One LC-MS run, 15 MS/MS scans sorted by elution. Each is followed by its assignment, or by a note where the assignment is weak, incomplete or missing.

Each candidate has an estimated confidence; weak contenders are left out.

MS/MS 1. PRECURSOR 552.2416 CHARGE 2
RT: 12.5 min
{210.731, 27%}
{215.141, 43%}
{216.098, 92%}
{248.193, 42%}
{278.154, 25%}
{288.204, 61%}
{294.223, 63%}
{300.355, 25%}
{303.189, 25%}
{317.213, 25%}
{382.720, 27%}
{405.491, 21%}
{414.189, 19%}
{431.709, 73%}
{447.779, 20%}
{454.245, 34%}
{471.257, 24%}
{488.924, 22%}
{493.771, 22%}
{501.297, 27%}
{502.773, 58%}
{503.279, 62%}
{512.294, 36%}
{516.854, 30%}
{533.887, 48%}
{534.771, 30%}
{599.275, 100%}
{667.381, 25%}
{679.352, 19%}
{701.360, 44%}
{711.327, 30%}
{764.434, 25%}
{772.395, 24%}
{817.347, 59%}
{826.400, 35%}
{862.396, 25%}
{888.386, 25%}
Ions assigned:
y5: 599.275
b3: 216.098
y7: 817.347
y2: 248.193
y5-H3PO4: 501.297
y8: 888.386
y3-H3PO4: 317.213
Proposed sequence: SGAASMPSS[+79.9663]PK[+4.0251]
Chance of being right: 0.60
Observed mass: 1102.469 Da

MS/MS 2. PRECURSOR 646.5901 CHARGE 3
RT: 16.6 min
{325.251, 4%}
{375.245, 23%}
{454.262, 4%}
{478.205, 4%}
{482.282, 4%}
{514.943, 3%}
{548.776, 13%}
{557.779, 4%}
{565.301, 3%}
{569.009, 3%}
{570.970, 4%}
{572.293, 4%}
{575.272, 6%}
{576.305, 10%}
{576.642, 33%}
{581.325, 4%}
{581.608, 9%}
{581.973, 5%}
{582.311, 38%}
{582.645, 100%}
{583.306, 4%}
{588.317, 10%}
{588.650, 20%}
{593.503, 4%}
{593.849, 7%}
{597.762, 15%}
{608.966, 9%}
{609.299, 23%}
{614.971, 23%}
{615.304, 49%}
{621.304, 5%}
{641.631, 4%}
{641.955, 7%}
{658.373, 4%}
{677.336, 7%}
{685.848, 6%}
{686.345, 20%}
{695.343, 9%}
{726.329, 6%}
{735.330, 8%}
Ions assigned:
y6: 658.373
Proposed sequence: R[+6.0201]THS[+79.9663]DAS[+79.9663]DDEAFTTSK[+4.0251]
Chance of being right: 0.25
Not ruled out: R[+6.0201]T[+79.9663]HSDAS[+79.9663]DDEAFTTSK[+4.0251], probability 0.10
Localization is not certain.
Observed mass: 1936.748 Da

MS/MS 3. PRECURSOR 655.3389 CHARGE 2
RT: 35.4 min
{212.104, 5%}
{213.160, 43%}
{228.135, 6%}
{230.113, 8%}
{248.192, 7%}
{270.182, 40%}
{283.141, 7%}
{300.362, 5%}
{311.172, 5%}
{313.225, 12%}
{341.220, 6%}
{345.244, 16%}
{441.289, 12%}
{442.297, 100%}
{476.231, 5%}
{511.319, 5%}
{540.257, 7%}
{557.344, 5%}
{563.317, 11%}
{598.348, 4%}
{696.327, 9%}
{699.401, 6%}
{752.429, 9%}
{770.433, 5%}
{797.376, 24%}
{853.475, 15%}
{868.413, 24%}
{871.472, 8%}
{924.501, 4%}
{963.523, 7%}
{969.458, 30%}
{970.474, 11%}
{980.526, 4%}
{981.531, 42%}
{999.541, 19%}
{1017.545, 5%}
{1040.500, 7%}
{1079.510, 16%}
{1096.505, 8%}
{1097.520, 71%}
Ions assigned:
y4: 442.297
y11: 1097.520
b2: 213.160
b3: 270.182
y9: 969.458
y8: 868.413
y7: 797.376
y11-H3PO4: 999.541
y3: 345.244
y11-H2O: 1079.510
a4: 313.225
y6: 696.327
int. GAT: 230.113
y10: 1040.500
y11-H2O(2+): 540.257
y2: 248.192
int. VGA: 228.135
b4: 341.220
y7-H3PO4: 699.401
int. GAT-H2O: 212.104
y9-H2O(2+): 476.231
y8-H3PO4: 770.433
y5-H3PO4: 511.319
y6-H3PO4: 598.348
Proposed sequence: LVGATATSS[+79.9663]PPPK[+4.0251]
Chance of being right: 0.90
Not ruled out: LVGATATS[+79.9663]SPPPK[+4.0251], probability 0.05
Localization is not certain.
Formula: C54H89[2H]4N14O21P
Backbone bonds with an ion: 9 of 12
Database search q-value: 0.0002
Protein's organism: Homo sapiens
Observed mass: 1308.663 Da

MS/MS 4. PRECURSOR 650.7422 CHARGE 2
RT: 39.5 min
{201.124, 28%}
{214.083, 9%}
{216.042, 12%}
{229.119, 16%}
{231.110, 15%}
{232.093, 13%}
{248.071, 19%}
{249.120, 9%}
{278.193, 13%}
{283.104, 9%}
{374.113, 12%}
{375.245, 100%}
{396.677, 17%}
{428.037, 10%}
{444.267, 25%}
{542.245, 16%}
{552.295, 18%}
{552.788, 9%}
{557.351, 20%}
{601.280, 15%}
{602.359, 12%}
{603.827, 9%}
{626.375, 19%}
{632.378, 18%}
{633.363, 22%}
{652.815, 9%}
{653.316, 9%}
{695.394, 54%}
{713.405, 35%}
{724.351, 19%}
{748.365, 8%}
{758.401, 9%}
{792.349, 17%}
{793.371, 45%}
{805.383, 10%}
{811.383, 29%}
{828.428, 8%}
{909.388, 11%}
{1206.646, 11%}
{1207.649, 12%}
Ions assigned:
y3: 375.245
y7-H3PO4: 811.383
y4-H3PO4: 444.267
y5-H3PO4: 557.351
y6-H3PO4: 724.351
y4: 542.245
b3: 232.093
y2: 278.193
b4-H2O: 374.113
b3-H2O: 214.083
Proposed sequence: SGSC[+57.0215]SS[+79.9663]LS[+79.9663]PPR[+6.0201]
Chance of being right: 0.95
Not ruled out: SGSC[+57.0215]S[+79.9663]SLS[+79.9663]PPR[+6.0201], probability 0.05
Localization is not certain.
Formula: C38[13C]6H77N15O24P2S
Backbone bonds with an ion: 4 of 10
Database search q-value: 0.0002
Protein's organism: Homo sapiens
Observed mass: 1299.470 Da

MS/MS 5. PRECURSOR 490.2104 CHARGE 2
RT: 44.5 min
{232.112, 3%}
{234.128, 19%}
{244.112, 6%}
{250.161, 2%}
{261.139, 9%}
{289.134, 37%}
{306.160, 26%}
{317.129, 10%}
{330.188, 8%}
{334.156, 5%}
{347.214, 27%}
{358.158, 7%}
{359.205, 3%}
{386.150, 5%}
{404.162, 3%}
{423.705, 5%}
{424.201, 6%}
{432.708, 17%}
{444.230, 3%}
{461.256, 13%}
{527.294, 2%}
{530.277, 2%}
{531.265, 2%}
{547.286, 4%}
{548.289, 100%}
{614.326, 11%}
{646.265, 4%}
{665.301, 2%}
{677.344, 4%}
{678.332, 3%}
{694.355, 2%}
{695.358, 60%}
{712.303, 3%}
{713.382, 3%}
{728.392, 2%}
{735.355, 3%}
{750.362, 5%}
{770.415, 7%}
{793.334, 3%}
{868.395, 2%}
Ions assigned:
y5-H3PO4: 548.289
y6-H3PO4: 695.358
y3-H3PO4: 347.214
a2: 306.160
y4-H3PO4: 461.256
b2: 334.156
y5: 646.265
y6: 793.334
y2-H3PO4: 250.161
Proposed sequence: WFSNPS[+79.9663]R[+6.0201]
Chance of being right: 0.99
Formula: C35[13C]6H57N12O14P
Backbone bonds with an ion: 2 of 6
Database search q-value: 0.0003
Protein's organism: Homo sapiens
Observed mass: 978.406 Da

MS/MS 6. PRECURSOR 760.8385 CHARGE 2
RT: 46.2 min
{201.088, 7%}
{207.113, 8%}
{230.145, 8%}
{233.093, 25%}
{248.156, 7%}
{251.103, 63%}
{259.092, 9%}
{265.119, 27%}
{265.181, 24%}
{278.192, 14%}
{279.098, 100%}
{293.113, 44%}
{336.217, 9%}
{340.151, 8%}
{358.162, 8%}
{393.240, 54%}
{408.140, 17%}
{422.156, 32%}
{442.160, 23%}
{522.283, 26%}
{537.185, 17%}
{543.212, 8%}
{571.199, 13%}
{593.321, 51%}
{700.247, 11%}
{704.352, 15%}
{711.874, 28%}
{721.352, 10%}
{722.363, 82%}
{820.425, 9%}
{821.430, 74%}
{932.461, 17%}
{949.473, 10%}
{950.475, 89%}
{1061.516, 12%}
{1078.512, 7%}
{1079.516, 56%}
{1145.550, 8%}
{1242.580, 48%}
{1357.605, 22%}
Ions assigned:
b2: 279.098
y9: 950.475
y7: 722.363
y8: 821.430
a2: 251.103
y10: 1079.516
y4: 393.240
y6: 593.321
y11: 1242.580
int. YE: 293.113
int. YEE: 422.156
int. YE-CO: 265.119
y5: 522.283
y2: 265.181
b3: 442.160
y12: 1357.605
y9-H2O: 932.461
int. DYE: 408.140
int. DYEE: 537.185
y7-H2O: 704.352
b4: 571.199
b5: 700.247
y3: 336.217
int. EE: 259.092
int. EEV-H2O: 340.151
int. EEV: 358.162
a4: 543.212
int. EA: 201.088
y2-NH3: 248.156
Proposed sequence: YDYEEVEAEGANK[+4.0251]
Chance of being right: 0.99
Formula: C65H89[2H]4N15O27
Backbone bonds with an ion: 11 of 12
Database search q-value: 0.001
Protein's organism: Homo sapiens
Observed mass: 1519.662 Da

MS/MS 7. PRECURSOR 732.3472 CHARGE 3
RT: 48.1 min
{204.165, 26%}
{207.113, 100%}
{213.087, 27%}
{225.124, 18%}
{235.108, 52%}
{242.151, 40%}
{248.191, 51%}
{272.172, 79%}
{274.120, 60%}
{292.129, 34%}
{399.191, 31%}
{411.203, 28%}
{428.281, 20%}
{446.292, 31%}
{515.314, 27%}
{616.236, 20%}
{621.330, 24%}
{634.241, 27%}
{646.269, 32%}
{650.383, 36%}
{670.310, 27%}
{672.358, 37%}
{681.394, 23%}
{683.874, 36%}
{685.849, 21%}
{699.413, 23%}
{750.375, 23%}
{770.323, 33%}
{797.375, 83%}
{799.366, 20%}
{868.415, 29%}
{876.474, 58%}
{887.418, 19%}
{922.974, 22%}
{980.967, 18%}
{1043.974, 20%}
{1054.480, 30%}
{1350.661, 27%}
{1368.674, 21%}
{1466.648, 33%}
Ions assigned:
a2: 207.113
y7: 797.375
b3-H2O: 274.120
b2: 235.108
y2: 248.191
b3: 292.129
y14: 1466.648
y4: 446.292
y7(2+): 399.191
y10: 1054.480
y8: 868.415
y5-H3PO4: 515.314
int. AK[+4.0251]: 204.165
y14-H3PO4: 1368.674
y4-H2O: 428.281
y19(2+): 980.967
Proposed sequence: FSGFSAK[+4.0251]PNNSGEAPSS[+79.9663]PTPK[+4.0251]
Chance of being right: 0.80
Not ruled out: FSGFSAK[+4.0251]PNNSGEAPS[+79.9663]SPTPK[+4.0251], probability 0.05
Localization is not certain.
Protein's organism: Homo sapiens
Observed mass: 2194.020 Da

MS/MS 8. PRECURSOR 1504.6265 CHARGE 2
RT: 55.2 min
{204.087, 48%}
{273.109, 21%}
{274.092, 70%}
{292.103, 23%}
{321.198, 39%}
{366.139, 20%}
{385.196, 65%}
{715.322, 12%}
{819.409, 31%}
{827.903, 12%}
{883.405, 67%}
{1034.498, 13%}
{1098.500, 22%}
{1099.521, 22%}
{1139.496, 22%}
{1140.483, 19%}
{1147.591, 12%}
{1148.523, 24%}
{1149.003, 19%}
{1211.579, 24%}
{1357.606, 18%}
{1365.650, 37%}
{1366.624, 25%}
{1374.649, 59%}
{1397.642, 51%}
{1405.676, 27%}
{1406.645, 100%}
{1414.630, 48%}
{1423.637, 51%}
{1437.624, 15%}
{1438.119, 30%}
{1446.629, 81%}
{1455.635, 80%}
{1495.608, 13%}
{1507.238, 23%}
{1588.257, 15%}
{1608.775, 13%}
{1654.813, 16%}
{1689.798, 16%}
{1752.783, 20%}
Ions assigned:
p-H3PO4(2+): 1455.635
y8: 883.405
y3: 385.196
y3-CH4SO: 321.198
y8-CH4SO: 819.409
y11: 1211.579
y10: 1098.500
y15: 1752.783
y15-H3PO4: 1654.813
p-H2O(2+): 1495.608
y10-CH4SO: 1034.498
y15-H3PO4(2+): 827.903
y6: 715.322
Proposed sequence: ALEEGDGSVSGSS[+79.9663]PR[+6.0201]S[+79.9663]DISQPASQDGM[+15.9949]R[+6.0201]
Chance of being right: 0.70
Not ruled out: ALEEGDGSVS[+79.9663]GSSPR[+6.0201]S[+79.9663]DISQPASQDGM[+15.9949]R[+6.0201], probability 0.10; ALEEGDGS[+79.9663]VSGSSPR[+6.0201]S[+79.9663]DISQPASQDGM[+15.9949]R[+6.0201], probability 0.05
Localization is not certain.
Protein's organism: Homo sapiens
Observed mass: 3007.238 Da

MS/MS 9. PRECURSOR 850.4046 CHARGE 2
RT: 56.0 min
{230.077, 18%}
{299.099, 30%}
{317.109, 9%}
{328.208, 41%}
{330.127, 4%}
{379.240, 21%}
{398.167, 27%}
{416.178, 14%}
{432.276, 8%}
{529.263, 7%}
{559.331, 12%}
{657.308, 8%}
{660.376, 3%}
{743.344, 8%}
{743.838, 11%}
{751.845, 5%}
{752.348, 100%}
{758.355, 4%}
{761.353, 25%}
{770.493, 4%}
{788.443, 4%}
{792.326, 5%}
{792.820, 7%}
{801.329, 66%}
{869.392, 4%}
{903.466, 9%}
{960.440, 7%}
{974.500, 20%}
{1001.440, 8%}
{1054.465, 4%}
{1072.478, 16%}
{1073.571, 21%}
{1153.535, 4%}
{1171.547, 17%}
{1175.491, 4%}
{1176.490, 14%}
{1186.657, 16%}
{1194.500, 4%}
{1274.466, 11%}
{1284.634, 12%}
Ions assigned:
b3-H2O: 299.099
b4-H2O: 398.167
y10-H3PO4: 1073.571
y3: 379.240
y9-H3PO4: 974.500
b2: 230.077
y10: 1171.547
y9: 1072.478
y11-H3PO4: 1186.657
b4: 416.178
y5-H3PO4: 559.331
y11: 1284.634
b3: 317.109
y8-H3PO4: 903.466
y5: 657.308
y8: 1001.440
b5: 529.263
y7-H3PO4: 788.443
y9-H2O: 1054.465
y6: 758.355
y7-NH3: 869.392
y10-H2O: 1153.535
y6-H3PO4: 660.376
Proposed sequence: NDSVIVADQTPT[+79.9663]PTR[+6.0201]
Chance of being right: 0.95
Formula: C61[13C]6H113N20O29P
Backbone bonds with an ion: 9 of 14
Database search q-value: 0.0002
Protein's organism: Homo sapiens
Observed mass: 1698.795 Da

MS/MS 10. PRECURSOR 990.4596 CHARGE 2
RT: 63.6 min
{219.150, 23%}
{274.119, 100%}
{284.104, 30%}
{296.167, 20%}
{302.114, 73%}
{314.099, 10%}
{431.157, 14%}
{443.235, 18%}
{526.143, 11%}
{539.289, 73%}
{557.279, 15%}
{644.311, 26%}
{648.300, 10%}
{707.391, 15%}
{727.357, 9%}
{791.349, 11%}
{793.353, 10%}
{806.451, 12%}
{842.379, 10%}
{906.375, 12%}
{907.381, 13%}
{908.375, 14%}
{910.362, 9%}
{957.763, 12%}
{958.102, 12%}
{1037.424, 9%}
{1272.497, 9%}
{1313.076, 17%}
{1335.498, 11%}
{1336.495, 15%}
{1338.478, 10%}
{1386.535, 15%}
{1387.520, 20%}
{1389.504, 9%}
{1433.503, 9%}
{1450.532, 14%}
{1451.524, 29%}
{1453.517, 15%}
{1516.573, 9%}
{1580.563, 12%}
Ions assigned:
y5: 539.289
y8: 806.451
Proposed sequence: FLQSSSEVES[+79.9663]PAVPSSSR[+6.0201]
Chance of being right: 0.45
Observed mass: 1978.905 Da

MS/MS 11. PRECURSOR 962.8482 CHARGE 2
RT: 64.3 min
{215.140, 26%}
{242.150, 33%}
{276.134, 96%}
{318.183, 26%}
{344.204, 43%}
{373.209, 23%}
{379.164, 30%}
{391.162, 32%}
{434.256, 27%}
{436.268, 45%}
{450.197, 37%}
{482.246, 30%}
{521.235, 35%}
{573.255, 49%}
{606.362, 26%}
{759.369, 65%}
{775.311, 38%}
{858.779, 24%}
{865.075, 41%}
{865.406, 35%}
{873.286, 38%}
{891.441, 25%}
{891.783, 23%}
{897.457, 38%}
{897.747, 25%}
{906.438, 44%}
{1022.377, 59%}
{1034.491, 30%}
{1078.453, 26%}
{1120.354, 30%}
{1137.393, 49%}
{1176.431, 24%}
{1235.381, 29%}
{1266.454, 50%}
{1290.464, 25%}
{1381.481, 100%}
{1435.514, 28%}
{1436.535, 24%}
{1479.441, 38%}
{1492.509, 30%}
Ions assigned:
y11-H3PO4: 1381.481
y8-H3PO4: 1022.377
y10-H3PO4: 1266.454
y9-H3PO4: 1137.393
y4-H3PO4: 573.255
y2: 344.204
y6: 873.286
y11: 1479.441
y6-H3PO4: 775.311
int. FQD: 391.162
y8: 1120.354
y9: 1235.381
b3: 318.183
Proposed sequence: GLFQDEDSC[+57.0215]SDC[+57.0215]S[+79.9663]YR[+6.0201]
Chance of being right: 0.99
Formula: C67[13C]6H108N21O34PS2
Backbone bonds with an ion: 6 of 14
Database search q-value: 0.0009
Protein's organism: Homo sapiens
Observed mass: 1923.682 Da

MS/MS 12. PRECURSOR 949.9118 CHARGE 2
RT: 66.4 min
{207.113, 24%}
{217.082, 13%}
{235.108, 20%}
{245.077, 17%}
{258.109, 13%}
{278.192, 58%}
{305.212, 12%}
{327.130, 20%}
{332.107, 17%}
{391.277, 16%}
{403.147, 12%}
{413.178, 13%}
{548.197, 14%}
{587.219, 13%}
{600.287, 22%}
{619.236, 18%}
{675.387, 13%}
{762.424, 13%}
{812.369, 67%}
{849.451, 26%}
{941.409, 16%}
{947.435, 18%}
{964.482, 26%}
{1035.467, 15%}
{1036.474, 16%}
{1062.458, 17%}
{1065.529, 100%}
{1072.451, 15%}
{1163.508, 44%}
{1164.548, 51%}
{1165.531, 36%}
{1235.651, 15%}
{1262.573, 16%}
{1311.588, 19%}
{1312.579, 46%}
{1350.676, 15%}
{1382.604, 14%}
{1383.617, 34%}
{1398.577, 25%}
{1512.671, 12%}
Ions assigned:
y11-H3PO4: 1065.529
y2: 278.192
y11: 1163.508
y10-H3PO4: 964.482
y9-H3PO4: 849.451
a2: 207.113
b2: 235.108
b6-H2O: 619.236
y9: 947.435
int. ED: 245.077
int. SED: 332.107
y10: 1062.458
y3: 391.277
y12: 1262.573
b5-H2O: 548.197
y7-H3PO4: 675.387
y8-H3PO4: 762.424
int. SE: 217.082
int. SEDA: 403.147
Proposed sequence: SFSEDAVTDSSGS[+79.9663]GTLPR[+6.0201]
Chance of being right: 0.65
Not ruled out: SFSEDAVTDSSGSGT[+79.9663]LPR[+6.0201], probability 0.30
Localization is not certain.
Protein's organism: Homo sapiens
Observed mass: 1897.809 Da

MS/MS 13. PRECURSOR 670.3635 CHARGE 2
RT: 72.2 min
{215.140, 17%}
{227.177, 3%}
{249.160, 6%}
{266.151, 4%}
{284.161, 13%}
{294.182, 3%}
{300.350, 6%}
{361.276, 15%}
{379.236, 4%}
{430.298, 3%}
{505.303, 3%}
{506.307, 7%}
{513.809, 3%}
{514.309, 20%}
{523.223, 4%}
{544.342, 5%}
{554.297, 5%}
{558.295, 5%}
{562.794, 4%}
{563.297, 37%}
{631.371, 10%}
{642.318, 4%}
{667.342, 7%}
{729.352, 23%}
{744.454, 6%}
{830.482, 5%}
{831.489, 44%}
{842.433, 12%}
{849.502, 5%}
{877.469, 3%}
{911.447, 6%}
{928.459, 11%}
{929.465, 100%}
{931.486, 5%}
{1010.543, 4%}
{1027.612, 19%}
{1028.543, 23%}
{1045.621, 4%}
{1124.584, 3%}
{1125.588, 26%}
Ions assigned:
y8: 929.465
y8-H3PO4: 831.489
y10(2+): 563.297
y10: 1125.588
y9: 1028.543
y6: 729.352
y10-H3PO4(2+): 514.309
y10-H3PO4: 1027.612
b2: 215.140
y3: 361.276
int. PVS: 284.161
y7: 842.433
y6-H3PO4: 631.371
y7-H3PO4: 744.454
y5-H3PO4: 544.342
y10-H2O(2+): 554.297
int. PVS-H2O: 266.151
y5: 642.318
y4-H3PO4: 430.298
b3-H2O: 294.182
Proposed sequence: LTPVSLSNS[+79.9663]PIK[+4.0251]
Chance of being right: 0.99
Formula: C56H95[2H]4N14O21P
Backbone bonds with an ion: 7 of 11
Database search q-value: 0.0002
Protein's organism: Homo sapiens
Observed mass: 1338.712 Da

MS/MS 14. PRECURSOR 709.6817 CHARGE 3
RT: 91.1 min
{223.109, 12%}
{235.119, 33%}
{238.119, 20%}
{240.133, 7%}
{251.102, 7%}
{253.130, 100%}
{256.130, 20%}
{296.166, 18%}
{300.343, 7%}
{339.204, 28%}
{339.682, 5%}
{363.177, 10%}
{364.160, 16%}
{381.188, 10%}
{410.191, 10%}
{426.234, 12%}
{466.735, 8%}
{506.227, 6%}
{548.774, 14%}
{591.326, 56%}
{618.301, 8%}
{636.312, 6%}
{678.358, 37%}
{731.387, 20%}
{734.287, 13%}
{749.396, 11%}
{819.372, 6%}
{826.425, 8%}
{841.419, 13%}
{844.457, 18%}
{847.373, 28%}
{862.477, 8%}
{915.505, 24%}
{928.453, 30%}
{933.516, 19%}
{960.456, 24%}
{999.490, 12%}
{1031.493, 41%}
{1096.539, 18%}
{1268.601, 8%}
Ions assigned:
y2: 253.130
y5: 591.326
b9: 1031.493
y6: 678.358
y2-H2O: 235.119
y8: 928.453
b7: 847.373
int. PIQ: 339.204
b8: 960.456
int. PAS: 256.130
int. PAS-H2O: 238.119
b9-H3PO4: 933.516
y10: 1096.539
y5(2+): 296.166
y3-NH3: 364.160
y10(2+): 548.774
b6: 734.287
y7: 841.419
int. SPIQ: 426.234
int. SY-CO: 223.109
y9: 999.490
b7-H3PO4: 749.396
y3: 381.188
y3-H2O: 363.177
b12-H2O: 1268.601
b8-H3PO4: 862.477
int. SY: 251.102
int. APA: 240.133
b6-H3PO4: 636.312
int. PASYS: 506.227
a7: 819.372
y6(2+): 339.682
Proposed sequence: TS[+79.9663]SIHQLIAPASYSPIQPH
Chance of being right: 0.45
Not ruled out: TSS[+79.9663]IHQLIAPASYSPIQPH, probability 0.40; T[+79.9663]SSIHQLIAPASYSPIQPH, probability 0.10
Localization is not certain.
Protein's organism: Homo sapiens
Observed mass: 2126.023 Da

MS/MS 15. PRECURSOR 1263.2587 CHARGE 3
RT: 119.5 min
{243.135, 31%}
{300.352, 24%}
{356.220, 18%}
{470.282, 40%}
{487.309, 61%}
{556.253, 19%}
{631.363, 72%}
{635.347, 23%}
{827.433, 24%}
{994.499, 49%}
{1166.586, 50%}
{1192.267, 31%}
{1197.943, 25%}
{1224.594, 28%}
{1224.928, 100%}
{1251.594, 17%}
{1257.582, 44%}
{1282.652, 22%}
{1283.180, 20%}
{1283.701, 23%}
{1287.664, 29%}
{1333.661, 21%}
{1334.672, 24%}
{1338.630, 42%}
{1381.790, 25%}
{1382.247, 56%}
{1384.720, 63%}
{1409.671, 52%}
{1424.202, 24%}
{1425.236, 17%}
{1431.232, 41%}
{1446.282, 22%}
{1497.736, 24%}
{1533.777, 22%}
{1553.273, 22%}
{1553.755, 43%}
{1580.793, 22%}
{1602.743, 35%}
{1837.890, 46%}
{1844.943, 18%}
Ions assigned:
b4-H3PO4: 487.309
y13: 1409.671
y10: 1166.586
y8: 994.499
y17: 1837.890
p-NH3(3+): 1257.582
y12: 1338.630
b6-NH3: 827.433
y29-H3PO4(2+): 1553.273
y4: 556.253
Proposed sequence: QR[+6.0201]LT[+79.9663]PR[+6.0201]PS[+79.9663]PSPMIESTPMSIAGDATPLLDEMDR[+6.0201]
Chance of being right: 0.15
Not ruled out: QR[+6.0201]LT[+79.9663]PR[+6.0201]PSPS[+79.9663]PMIESTPMSIAGDATPLLDEMDR[+6.0201], probability 0.15; QR[+6.0201]LT[+79.9663]PR[+6.0201]PSPSPMIEST[+79.9663]PMSIAGDATPLLDEMDR[+6.0201], probability 0.15
Localization is not certain.
Observed mass: 3786.754 Da

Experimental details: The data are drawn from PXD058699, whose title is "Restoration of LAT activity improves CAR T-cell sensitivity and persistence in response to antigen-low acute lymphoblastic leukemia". The analysed material came from Homo sapiens. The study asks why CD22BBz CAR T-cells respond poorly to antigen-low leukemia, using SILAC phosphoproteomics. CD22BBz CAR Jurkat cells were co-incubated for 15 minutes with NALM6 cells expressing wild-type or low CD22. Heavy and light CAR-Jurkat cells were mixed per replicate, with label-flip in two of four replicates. The sample: strain: Jurkat (CD22BBz CAR clone) co-incubated with NALM6; material: cells; time: 15 min co-incubation; extract: phosphopeptides (TiO2 and Fe-NTA enrichment); fraction: high pH fraction 6. The digest was prepared with trypsin. Instrument = Q Exactive HF-X; fragmentation = HCD.